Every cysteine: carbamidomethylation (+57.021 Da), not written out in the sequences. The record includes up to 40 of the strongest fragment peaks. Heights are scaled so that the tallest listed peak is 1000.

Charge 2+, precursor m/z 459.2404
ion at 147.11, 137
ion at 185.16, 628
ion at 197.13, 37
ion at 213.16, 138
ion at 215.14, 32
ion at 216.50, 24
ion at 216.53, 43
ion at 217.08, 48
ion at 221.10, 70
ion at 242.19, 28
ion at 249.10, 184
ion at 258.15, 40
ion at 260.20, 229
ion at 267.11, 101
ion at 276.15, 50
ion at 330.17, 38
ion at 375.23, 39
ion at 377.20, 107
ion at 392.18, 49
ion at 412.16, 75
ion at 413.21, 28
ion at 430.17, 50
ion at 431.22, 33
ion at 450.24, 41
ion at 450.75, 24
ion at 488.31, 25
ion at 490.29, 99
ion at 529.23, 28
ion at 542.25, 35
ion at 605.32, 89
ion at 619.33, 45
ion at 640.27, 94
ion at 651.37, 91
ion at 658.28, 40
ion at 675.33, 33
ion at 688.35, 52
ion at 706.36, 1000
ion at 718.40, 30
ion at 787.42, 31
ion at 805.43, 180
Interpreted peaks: y1 147.11, y2 260.20, y3 375.23, y4 488.31, y5 651.37, b2 267.11, b3 430.17, b5 658.28, y2-18 242.19, b2-18 249.10, b3-18 412.16, b5-18 640.27, p-18^2+ 450.24, internal YID 392.18
Candidate: EHYIDLK
Estimated confidence: 99%
Also possible: none
Molecular formula: C42H64N10O13
Precursor error: +0.9 ppm
Bond coverage: 5 of 6
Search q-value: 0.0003
Observed mass: 916.466 Da
Likely co-fragmented peptide: LVSELTEK (2+), giving b2 213.16, y2 276.15, y3 377.20, y4 490.29, y5 619.33, y6 706.36, y7 805.43

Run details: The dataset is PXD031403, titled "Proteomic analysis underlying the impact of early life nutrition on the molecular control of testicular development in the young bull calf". The material is from Bos taurus. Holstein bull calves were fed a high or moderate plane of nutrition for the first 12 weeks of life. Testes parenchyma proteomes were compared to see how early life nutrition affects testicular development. Sample conditions: material: testes parenchyma. The protease here was trypsin. MS/MS on Q Exactive, fragmentation by HCD.